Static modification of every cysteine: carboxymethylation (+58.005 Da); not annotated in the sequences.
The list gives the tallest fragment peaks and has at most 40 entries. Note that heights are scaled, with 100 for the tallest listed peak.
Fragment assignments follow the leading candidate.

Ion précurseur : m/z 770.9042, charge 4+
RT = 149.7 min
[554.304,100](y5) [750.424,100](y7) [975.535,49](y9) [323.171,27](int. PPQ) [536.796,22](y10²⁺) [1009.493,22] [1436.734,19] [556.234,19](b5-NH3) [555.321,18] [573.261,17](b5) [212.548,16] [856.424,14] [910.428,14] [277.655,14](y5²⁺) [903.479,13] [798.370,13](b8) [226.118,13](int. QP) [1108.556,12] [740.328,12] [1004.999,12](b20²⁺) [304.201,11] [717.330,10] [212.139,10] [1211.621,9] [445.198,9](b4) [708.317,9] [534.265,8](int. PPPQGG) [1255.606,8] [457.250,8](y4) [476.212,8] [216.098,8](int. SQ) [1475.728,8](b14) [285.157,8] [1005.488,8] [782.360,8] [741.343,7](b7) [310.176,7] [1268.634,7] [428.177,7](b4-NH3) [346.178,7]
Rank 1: QTSQQPAGPPAQQRPPPQGGPPQPVPGPQR [highly likely, 90%]
Modified residues: none
Chemical formula: C133H210N44O41
Calculated mass: 3079.5700 Da
Error: +5.7 ppm
Explained intensity: 64%
Bond coverage: 10 of 29
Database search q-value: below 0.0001
Source protein: Synapsin-1 (SYN1, U3EAG2)
Residues: 447-476
Order taken from the database: Q1-Q4, P6-A7, P9-R14, P15-G20, P22-Q23, P24-V25, G27-R30

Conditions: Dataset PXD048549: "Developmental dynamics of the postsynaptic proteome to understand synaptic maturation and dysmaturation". Organisms in this study: Callithrix jacchus and Mus musculus. Postsynaptic density purified by differential and sucrose gradient centrifugation; reduction, carboxymethylation, desalting, trypsin digestion; nano-LC C18 250 min gradient on Q Exactive HF-X, positive mode, top-10 data-dependent acquisition, label-free quantification. Experimental condition: health: normal; time: adult; extract: postsynaptic density fraction. Protein digestion was performed with trypsin. Instrument: Q Exactive HF-X; fragmentation: HCD.